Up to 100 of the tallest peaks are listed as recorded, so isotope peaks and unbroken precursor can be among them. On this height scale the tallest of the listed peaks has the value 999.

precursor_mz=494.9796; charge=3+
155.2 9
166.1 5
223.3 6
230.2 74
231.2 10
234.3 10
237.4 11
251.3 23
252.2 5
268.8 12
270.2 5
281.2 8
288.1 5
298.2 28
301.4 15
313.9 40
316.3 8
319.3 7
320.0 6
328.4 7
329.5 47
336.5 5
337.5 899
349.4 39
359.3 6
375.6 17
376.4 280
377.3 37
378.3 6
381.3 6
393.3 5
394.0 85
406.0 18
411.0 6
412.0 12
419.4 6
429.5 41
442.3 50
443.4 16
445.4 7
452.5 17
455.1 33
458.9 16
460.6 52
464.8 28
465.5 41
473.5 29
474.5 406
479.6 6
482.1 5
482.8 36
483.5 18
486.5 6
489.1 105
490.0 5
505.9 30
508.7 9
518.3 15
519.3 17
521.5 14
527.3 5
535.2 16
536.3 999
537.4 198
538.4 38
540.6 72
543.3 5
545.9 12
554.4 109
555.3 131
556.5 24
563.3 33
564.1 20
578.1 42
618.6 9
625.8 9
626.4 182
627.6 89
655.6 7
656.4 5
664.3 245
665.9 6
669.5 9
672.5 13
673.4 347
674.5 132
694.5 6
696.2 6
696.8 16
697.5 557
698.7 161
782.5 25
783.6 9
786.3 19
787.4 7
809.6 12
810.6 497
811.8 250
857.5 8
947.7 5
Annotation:
376.4  y1
536.3  y2
673.4  y3
337.5  y3^2+
394.0  y4^2+
429.5  y5^2+
464.8  y6^2+
578.1  y8^2+
442.3  b2
555.3  b3
626.4  b4
313.9  b4^2+
697.5  b5
349.4  b5^2+
810.6  b6
474.5  b7^2+
554.4  b8^2+
489.1  prec-18^3+
377.3  y1 M+1
443.4  b2 M+1
556.5  b3 M+1
674.5  y3 M+1
698.7  b5 M+1
Plausible peptides:
1. (tmt)-VLIAAIHC(cam)K(tmt)	99%
PTMs: a TMT 6/10/11-plex tag on the N-terminus, carbamidomethylation on C8 and a TMT 6/10/11-plex tag on K9 | Molecular formula: C62[13C]8H121N15[15N]2O15S | Theoretical neutral mass: 1481.9158 Da | Intensity explained: 73% | Bonds covered: 8 of 8 | Protein: dihydropyrimidine dehydrogenase (NADP(+)) (PAPYR_2780, A0ABQ8UP25) | Protein's organism: Paratrimastix pyriformis | Precursor neutral mass: 1481.917 Da | Residues the ladder does not order: none

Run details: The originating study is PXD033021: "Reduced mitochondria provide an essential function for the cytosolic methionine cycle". Taxonomy: Paratrimastix pyriformis. Recorded for this sample: material: cells; tmt channels: differential centrifugation subcellular fractions (LOPIT). The protease used was trypsin. These are CID spectra acquired on Orbitrap Fusion. Fragment m/z values are accurate only to about 0.5.